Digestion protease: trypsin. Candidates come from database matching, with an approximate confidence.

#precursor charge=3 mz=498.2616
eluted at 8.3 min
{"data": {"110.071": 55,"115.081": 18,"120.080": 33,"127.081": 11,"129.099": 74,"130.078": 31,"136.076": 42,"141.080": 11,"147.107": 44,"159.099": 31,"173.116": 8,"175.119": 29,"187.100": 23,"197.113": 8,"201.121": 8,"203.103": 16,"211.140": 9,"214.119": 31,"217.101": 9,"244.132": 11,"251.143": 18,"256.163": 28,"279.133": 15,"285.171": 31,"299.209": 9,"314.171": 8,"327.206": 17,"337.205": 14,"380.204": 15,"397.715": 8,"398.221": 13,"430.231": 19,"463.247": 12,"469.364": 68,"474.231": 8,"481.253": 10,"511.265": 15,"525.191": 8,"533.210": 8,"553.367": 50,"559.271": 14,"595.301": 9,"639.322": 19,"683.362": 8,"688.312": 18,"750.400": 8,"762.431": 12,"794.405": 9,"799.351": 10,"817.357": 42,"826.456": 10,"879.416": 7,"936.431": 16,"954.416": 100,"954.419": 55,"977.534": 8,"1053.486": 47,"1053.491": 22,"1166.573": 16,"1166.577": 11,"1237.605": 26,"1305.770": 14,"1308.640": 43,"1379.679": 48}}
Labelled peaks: 110.071 = immonium H; 214.119 = internal AAA; 256.163 = b3; 299.209 = a4; 327.206 = b4; 430.231 = y4; 525.191 = internal HEEE; 559.271 = y5; 688.312 = y6; 799.351 = y7-18; 817.357 = y7; 954.416 = y8; 1053.486 = y9; 1166.573 = y10; 1237.605 = y11; 1308.640 = y12; 1379.679 = y13
Top candidate: IAAALVHEEEGPEK (confident)
Error: +4.0 ppm; Explained intensity: 37%; Backbone bonds with an ion: 10 of 13; Residues the ladder does not order: G11-K14